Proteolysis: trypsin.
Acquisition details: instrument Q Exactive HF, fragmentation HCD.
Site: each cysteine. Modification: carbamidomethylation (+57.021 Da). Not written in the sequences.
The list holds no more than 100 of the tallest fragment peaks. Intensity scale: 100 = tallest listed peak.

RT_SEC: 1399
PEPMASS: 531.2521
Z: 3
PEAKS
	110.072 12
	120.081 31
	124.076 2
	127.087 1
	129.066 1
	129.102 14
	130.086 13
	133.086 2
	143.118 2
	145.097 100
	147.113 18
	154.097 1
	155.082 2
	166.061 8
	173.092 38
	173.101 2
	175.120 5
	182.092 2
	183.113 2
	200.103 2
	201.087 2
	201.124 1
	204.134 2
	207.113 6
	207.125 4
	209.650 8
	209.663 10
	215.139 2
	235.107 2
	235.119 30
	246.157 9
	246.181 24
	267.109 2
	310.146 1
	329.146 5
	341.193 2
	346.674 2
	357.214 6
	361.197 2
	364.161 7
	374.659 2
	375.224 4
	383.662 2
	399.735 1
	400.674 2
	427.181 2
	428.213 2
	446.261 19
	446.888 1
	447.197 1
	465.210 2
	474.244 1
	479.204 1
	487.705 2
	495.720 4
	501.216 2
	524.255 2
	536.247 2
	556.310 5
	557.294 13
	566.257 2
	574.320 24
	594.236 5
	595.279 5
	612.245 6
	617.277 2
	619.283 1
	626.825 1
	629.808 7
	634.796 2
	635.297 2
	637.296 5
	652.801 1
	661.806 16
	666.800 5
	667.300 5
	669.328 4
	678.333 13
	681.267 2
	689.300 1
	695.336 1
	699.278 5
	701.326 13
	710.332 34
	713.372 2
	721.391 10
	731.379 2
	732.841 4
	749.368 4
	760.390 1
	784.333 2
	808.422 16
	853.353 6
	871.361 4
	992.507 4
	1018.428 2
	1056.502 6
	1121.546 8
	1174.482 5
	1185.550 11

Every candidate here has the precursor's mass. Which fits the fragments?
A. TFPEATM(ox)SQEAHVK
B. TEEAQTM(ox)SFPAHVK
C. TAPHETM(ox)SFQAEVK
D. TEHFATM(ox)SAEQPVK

(C)
Matched fragment ions of the b and y series: 2 for A, 2 for B, 18 for C and 2 for D.

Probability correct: 99%
Ion assignments: 110.072 [H immonium] | 120.081 [F immonium] | 129.102 [y1-H2O] | 130.086 [y1-NH3] | 145.097 [a2] | 147.113 [y1] | 155.082 [b2-H2O] | 173.092 [b2] | 200.103 [internal QA] | 201.087 [internal AE] | 207.113 [internal SF-CO] | 207.125 [internal PH-CO] | 235.107 [internal SF] | 235.119 [internal PH] | 246.181 [y2] | 267.109 [internal HE] | 310.146 [b6-H2O 2+] | 329.146 [internal QAE] | 357.214 [y3-H2O] | 361.197 [y6 2+] | 364.161 [internal PHE] | 375.224 [y3] | 383.662 [b7-H2O 2+] | 427.181 [b8-H2O 2+] | 428.213 [internal QAEV] | 446.261 [y4] | 465.210 [internal PHET] | 536.247 [b5] | 556.310 [y5-H2O] | 557.294 [y5-NH3] | 574.320 [y5] | 612.245 [internal PHETM(ox)] | 619.283 [b6-H2O] | 629.808 [y11-CH4SO 2+] | 637.296 [b6] | 652.801 [y11-H2O 2+] | 661.806 [y11 2+] | 678.333 [y12-CH4SO 2+] | 699.278 [internal PHETM(ox)S] | 701.326 [y12-H2O 2+] | 710.332 [y12 2+] | 721.391 [y6] | 784.333 [b7] | 808.422 [y7] | 853.353 [b8-H2O] | 871.361 [b8] | 992.507 [y9-CH4SO] | 1018.428 [b9] | 1056.502 [y9] | 1121.546 [y10-CH4SO] | 1185.550 [y10]